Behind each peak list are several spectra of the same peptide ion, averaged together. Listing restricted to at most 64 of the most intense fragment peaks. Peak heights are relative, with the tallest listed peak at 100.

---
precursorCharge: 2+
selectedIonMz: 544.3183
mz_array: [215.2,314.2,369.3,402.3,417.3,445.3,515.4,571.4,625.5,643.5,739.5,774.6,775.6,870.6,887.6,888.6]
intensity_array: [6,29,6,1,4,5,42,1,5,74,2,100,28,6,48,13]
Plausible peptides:
* AEIMQVLRK	high, 99%
Mods: none
Elemental formula: C47H86N14O13S
Calculated monoisotopic mass: 1086.6219 Da
Source protein: Polyamine oxidase 1 (MPAO1, O64411)
Position in protein: 395-403
Order not fixed by the main ion series: A1-E2, V6-K9
Fragment annotation: {"515.4": "y4+", "643.5": "y5+", "774.6": "y6+", "887.6": "y7+", "314.2": "b3+", "445.3": "b4+", "625.5": "y5-H2O+", "870.6": "y7-NH3+", "417.3": "a4+", "775.6": "y6+ isotope", "888.6": "y7+ isotope"}

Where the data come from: The biological source of the sample is Zea mays. Peptides were fragmented with HCD. Fragment masses are of low resolution, good to about 0.5 m/z.